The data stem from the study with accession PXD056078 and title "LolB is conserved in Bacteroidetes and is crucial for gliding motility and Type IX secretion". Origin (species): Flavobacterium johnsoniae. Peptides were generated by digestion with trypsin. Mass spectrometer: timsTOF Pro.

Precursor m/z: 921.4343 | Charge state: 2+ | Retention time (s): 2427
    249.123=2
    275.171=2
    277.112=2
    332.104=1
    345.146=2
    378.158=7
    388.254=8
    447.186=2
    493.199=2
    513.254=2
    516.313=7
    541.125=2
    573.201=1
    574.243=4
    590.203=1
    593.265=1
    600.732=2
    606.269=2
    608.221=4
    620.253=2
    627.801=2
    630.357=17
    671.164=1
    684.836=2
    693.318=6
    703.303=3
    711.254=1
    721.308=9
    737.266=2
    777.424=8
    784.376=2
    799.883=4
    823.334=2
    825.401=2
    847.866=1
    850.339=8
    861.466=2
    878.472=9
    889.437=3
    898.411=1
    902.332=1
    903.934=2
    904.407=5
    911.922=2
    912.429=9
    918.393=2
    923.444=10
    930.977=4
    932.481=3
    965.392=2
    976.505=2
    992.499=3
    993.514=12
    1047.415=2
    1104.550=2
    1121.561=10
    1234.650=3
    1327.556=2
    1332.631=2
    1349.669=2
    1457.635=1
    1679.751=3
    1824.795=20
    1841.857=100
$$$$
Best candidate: FETDDLENTFNQIQK [99%]
Modifications: none; Matched intensity: 62%; Bond coverage: 10 of 14; Protein match: DUF4349 domain-containing protein (SAMN05444388_108148, A0A1M5RH94); Location: 71-85; Neutral mass: 1840.854 Da
Matched peaks: y2 (275.171), y3 (388.254), y4 (516.313), y5 (630.357), y6 (777.424), y7 (878.472), y8 (992.499), y9 (1121.561), y10 (1234.650), y11 (1349.669), b4 (493.199), b5 (608.221), b6 (721.308), b7 (850.339), y9-NH3 (1104.550), y11-NH3 (1332.631), b5-H2O (590.203), b6-H2O (703.303), b9-H2O (1047.415), a2 (249.123), precursor-H2O++ (912.429), precursor (1841.857)